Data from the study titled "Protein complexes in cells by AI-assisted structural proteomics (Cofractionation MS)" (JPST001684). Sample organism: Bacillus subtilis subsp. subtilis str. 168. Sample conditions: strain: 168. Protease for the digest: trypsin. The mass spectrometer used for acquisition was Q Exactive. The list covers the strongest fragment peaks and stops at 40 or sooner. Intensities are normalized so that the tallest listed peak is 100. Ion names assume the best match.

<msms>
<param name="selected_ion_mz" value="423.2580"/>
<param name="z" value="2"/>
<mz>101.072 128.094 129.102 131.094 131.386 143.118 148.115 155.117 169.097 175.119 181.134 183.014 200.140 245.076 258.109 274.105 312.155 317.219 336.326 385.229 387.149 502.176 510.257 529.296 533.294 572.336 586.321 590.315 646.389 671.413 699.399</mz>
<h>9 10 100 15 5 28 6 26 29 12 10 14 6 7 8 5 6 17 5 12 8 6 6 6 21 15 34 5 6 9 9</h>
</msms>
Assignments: -
Peptide: unknown